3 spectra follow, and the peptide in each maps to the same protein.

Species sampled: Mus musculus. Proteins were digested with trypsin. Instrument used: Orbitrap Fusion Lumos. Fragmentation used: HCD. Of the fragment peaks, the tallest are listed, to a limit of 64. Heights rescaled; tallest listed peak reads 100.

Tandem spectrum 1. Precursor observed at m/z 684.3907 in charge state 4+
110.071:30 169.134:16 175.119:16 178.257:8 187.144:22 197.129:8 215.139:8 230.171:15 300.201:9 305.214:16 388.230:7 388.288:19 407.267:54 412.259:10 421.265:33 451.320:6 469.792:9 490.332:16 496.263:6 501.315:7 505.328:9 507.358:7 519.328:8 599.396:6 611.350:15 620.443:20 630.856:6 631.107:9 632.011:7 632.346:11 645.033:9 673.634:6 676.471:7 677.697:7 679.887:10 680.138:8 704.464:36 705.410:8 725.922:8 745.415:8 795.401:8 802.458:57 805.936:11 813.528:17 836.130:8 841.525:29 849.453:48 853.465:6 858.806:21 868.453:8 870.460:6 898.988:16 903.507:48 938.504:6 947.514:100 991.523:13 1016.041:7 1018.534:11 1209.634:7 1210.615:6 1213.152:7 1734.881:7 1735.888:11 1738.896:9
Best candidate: TLGK[TMTpro]HPVSC[Carbamidomethyl]K[TMTpro]DTPGFIVNR
Probability correct: 0.99
Fragment ions: imm(H) 110.071, y(1) 175.119, a(2) 187.144, b(2)-H2O 197.129, b(2) 215.139, whole tag 305.214, y(3) 388.230, b(5)-H2O^2 412.259, b(5)^2 421.265, b(6)^2 469.792, internal GK[TMTpro] 490.332, y(4) 501.315, b(7)^2 519.328, b(11)^3 611.350, y(17)^4 630.856, y(17)^4 13C 631.107, y(14)^3 632.011, y(14)^3 13C 632.346, b(12)^3 645.033, a(4) 676.471, y(15)^3 677.697, parent-H2O^4 679.887, parent-NH3^4 680.138, b(4) 704.464, y(6) 705.410, y(10)^2 725.922, b(15)^3 745.415, internal SC[Carbamidomethyl]K[TMTpro]D 795.401, y(7) 802.458, y(11)^2 805.936, a(5) 813.528, b(5) 841.525, y(12)^2 849.453, y(13)^2 898.988, y(8) 903.507, y(14)-H2O^2 938.504, y(14)^2 947.514, internal PVSC[Carbamidomethyl]K[TMTpro]D 991.523, y(15)^2 1016.041, y(9) 1018.534

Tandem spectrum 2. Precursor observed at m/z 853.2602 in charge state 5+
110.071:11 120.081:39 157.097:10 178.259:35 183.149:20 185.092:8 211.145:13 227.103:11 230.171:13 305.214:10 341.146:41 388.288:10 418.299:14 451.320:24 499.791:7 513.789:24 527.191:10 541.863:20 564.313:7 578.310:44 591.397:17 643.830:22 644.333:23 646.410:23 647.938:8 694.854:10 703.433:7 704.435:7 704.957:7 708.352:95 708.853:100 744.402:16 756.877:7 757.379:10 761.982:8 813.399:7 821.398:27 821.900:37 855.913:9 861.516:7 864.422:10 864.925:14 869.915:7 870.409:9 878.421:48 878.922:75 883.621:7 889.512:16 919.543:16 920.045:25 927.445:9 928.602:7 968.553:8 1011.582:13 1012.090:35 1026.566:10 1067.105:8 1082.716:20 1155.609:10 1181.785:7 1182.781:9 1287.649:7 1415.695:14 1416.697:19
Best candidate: [TMTpro]-ILDGWHEMEPENPLFQPSPSMNNLVAQK[TMTpro]K[TMTpro]
Probability correct: 0.99
Fragment ions: imm(H) 110.071, imm(F) 120.081, internal PS-CO 157.097, internal PL-CO 183.149, internal PS 185.092, internal PL 211.145, internal EP 227.103, whole tag 305.214, internal PEN 341.146, b(1) 418.299, y(1) 451.320, b(6)^2 513.789, internal HEME 527.191, y(4)^2 541.863, b(7)^2 578.310, y(5)^2 591.397, b(8)^2 643.830, b(8)^2 13C 644.333, b(3) 646.410, y(6)^2 647.938, b(4) 703.433, y(7)^2 704.957, b(9)^2 708.352, b(9)^2 13C 708.853, b(10)^2 756.877, b(10)^2 13C 757.379, y(8)^2 761.982, b(11)^2 821.398, b(11)^2 13C 821.900, a(5) 861.516, b(12)-NH3^2 869.915, b(12)-NH3^2 13C 870.409, b(12)^2 878.421, b(12)^2 13C 878.922, y(2) 883.621, b(5) 889.512, y(11)^2 919.543, y(11)^2 13C 920.045, y(13)^2 1011.582, b(6) 1026.566, y(14)-NH3^2 1067.105, y(4) 1082.716, b(7) 1155.609, y(5) 1181.785, y(5) 13C 1182.781, b(9) 1415.695, b(9) 13C 1416.697

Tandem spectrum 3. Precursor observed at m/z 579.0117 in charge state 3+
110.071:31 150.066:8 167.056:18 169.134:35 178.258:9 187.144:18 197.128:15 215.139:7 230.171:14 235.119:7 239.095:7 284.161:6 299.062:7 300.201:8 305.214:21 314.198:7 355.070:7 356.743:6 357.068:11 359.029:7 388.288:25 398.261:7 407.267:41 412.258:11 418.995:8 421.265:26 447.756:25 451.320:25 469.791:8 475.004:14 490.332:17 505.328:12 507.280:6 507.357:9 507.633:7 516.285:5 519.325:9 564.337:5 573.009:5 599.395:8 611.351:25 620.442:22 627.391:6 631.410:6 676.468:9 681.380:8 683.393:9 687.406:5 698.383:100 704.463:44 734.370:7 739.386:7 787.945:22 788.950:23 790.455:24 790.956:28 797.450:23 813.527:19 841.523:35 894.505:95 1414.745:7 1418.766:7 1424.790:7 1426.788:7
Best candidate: TLGK[TMTpro]HPVSC[Carbamidomethyl]K[TMTpro]
Probability correct: 0.99
Fragment ions: imm(H) 110.071, a(2) 187.144, b(2)-H2O 197.128, b(2) 215.139, internal HP 235.119, internal PVS 284.161, whole tag 305.214, b(5)-H2O^2 412.258, b(5)^2 421.265, y(5)^2 447.756, y(1) 451.320, b(6)^2 469.791, internal GK[TMTpro] 490.332, y(6)-H2O^2 507.280, y(8)^3 507.633, y(6)^2 516.285, b(7)^2 519.325, parent-H2O^3 573.009, y(2) 611.351, internal GK[TMTpro]H 627.391, a(4) 676.468, y(3) 698.383, b(4) 704.463, y(4) 797.450, a(5) 813.527, b(5) 841.523, y(5) 894.505

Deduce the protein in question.
Hydroxyacyl-coenzyme A dehydrogenase, mitochondrial (Hadh, Q61425).

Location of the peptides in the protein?
TLGKHPVSCK (203-212), TLGKHPVSCKDTPGFIVNR (203-221), ILDGWHEMEPENPLFQPSPSMNNLVAQKK (273-301).

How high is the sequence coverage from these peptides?
Together they cover 48 out of 314 residues (15%).